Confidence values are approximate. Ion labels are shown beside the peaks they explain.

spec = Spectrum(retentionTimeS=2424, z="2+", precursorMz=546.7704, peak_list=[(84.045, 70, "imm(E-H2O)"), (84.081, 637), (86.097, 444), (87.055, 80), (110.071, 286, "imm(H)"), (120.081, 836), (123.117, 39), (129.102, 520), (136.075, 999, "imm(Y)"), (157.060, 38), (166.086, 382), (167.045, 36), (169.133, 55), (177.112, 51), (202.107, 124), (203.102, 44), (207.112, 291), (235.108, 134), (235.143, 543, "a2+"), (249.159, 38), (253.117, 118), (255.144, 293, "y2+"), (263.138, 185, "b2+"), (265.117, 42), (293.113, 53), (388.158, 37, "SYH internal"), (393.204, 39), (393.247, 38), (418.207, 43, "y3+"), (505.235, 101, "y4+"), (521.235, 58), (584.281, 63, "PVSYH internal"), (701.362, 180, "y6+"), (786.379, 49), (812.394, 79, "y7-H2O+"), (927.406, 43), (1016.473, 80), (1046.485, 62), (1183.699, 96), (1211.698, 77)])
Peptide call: VYEPVSYHV, probability 99%
Modified residues: none | Formula: C52H73N11O15 | Calculated monoisotopic mass: 1091.5288 Da | Explained intensity: 39% | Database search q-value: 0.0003 | Species: Homo sapiens | Neutral mass: 1091.526 Da | Residues whose order the peaks leave open: V1-Y2, P4-V5, H8-V9

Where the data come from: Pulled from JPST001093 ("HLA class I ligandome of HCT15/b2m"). Origin (species): Homo sapiens. No protease was used to prepare these peptides. Measured on Q Exactive.